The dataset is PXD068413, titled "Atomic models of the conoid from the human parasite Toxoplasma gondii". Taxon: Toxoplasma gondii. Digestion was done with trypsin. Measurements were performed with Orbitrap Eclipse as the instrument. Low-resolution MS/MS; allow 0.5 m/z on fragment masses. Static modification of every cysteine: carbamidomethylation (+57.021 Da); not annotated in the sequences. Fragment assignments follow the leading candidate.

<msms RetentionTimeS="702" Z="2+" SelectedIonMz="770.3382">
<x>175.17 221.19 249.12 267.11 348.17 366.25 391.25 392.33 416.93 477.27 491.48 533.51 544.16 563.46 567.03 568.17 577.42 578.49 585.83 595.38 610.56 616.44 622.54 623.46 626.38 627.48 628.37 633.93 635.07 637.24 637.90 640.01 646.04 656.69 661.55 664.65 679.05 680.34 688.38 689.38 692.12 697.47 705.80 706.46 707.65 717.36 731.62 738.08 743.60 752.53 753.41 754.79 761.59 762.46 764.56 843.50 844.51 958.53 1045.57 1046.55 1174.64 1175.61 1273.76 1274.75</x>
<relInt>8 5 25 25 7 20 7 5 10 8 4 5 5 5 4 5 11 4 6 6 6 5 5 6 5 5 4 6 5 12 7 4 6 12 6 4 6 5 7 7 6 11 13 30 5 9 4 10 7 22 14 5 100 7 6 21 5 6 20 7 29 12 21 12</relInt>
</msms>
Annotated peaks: 175.17 (y1 +R) | 391.25 (y3 +SE) | 577.42 (y5 +SV) | 706.46 (y6 +E) | 843.50 (y7 +H) | 958.53 (y8 +D) | 1045.57 (y9 +S) | 1174.64 (y10 +E) | 1273.76 (y11 +V) | 637.24 (y11++) | 705.80 (y12++ +H) | 267.11 (b2 +EH) | 366.25 (b3 +V) | 697.47 (b6 +ESD) | 688.38 (y6-H2O) | 689.38 (y6-NH3) | 249.12 (b2-H2O) | 477.27 (b4-H2O) | 761.59 (p-H2O++) | 578.49 (y5 isotope) | 707.65 (y6 isotope) | 844.51 (y7 isotope) | 1046.55 (y9 isotope) | 1175.61 (y10 isotope) | 1274.75 (y11 isotope)
Suggested sequence: EHVESDHESVSER, probability 0.99
Theoretical neutral mass: 1538.6597 Da; Precursor error: +1.4 ppm; Bonds covered: 10 of 12; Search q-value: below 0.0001; Source protein: Uncharacterized protein (TGME49_246950, A0A125YMK0); Residues: 375-387; Species: Toxoplasma gondii; Precursor neutral mass: 1538.662 Da; Order not fixed by the main ion series: S9-V10, S11-E12